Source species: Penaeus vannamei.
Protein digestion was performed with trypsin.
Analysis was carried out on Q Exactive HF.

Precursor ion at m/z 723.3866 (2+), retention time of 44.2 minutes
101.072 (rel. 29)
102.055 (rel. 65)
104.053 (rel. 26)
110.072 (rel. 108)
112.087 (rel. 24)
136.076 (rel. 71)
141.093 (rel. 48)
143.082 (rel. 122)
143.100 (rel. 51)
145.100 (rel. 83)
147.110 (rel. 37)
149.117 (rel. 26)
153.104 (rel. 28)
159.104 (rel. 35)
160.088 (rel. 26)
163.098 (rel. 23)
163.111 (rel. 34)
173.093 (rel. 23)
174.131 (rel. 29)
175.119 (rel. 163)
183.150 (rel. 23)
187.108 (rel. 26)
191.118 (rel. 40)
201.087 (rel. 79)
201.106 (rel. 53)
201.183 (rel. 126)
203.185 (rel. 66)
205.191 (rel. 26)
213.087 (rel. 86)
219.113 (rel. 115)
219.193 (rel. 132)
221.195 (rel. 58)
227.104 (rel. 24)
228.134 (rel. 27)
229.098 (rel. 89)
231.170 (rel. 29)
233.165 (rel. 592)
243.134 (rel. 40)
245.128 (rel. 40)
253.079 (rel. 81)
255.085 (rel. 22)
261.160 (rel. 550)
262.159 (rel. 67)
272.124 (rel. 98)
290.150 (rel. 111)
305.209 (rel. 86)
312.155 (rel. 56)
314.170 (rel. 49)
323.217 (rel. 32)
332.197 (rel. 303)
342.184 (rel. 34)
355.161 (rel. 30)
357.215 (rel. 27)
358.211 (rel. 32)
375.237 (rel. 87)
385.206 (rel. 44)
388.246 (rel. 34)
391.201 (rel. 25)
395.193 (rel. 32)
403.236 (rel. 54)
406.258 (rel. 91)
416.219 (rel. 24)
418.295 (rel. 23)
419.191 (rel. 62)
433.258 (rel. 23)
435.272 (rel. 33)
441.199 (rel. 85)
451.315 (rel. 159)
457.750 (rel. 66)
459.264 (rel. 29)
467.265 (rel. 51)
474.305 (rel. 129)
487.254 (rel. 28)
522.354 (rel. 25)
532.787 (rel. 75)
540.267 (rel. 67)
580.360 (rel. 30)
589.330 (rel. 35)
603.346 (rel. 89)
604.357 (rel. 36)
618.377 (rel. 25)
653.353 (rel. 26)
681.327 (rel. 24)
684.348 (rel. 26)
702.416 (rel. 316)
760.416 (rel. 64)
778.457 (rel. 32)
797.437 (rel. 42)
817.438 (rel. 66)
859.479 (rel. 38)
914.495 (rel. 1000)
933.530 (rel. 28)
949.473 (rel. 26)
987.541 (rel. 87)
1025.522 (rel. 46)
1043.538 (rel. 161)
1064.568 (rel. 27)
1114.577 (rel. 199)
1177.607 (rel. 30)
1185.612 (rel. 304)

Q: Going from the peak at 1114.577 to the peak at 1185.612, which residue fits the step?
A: The two peaks differ by 71.035; this matches alanine (A), residue mass 71.037.

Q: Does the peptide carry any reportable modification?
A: No modification to report.

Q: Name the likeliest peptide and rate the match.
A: LFAAEPDVEVLSR
Match confidence: 0.99
Other possibilities: none found

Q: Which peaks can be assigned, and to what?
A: 102.055 is Imm-E | 112.087 is Imm-R-17 | 143.082 is internal AA | 173.093 is internal AE-28 | 175.119 is y1 | 191.118 is internal FA-28 | 201.087 is internal AE | 213.087 is internal PD | 219.113 is internal FA | 227.104 is internal EP | 233.165 is a2 | 245.128 is y2-17 | 261.160 is b2 | 272.124 is internal AAE | 290.150 is internal FAA | 312.155 is internal PDV | 332.197 is b3 | 358.211 is y3-17 | 375.237 is y3 | 403.236 is b4 | 419.191 is internal FAAE | 441.199 is internal EPDV | 457.750 is y8^2+ | 474.305 is y4 | 540.267 is internal PDVEV | 603.346 is y5 | 653.353 is internal PDVEVL | 702.416 is y6 | 817.438 is y7 | 914.495 is y8 | 1025.522 is y9-18 | 1043.538 is y9 | 1114.577 is y10 | 1185.612 is y11

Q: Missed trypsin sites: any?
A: No missed cleavages.

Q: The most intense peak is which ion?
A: The m/z 914.495 peak is y8, meaning the last 8 residues (PDVEVLSR), charge 1+.